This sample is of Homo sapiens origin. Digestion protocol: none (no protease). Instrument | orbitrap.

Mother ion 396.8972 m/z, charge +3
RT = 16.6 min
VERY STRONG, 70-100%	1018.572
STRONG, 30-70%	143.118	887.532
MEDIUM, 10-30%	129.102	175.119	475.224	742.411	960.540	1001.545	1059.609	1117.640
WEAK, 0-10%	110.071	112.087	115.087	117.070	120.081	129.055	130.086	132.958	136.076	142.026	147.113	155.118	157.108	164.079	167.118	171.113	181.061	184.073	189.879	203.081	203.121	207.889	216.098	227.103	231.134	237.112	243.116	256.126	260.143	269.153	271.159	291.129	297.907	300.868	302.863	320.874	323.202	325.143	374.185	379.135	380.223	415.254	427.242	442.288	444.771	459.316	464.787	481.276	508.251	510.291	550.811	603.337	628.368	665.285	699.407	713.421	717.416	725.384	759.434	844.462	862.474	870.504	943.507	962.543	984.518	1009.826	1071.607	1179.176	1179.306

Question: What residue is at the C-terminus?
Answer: Arginine (R)

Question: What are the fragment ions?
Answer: y1 = 175.119 | y3 = 459.316 | y4++ = 323.202 | y5 = 759.434 | y5++ = 380.223 | y6 = 887.532 | y7 = 1018.572 | y8 = 1117.640 | b2 = 171.113 | y1-H2O = 157.108 | y3-NH3 = 442.288 | y4-NH3 = 628.368 | y5-NH3 = 742.411 | y6-NH3 = 870.504 | y7-NH3 = 1001.545 | y8-NH3++ = 550.811 | a2 = 143.118 | internal MK = 260.143 | internal MKN = 374.185 | imm. R-NH3 = 112.087

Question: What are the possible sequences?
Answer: AVMKNWKRR [firm, 99%]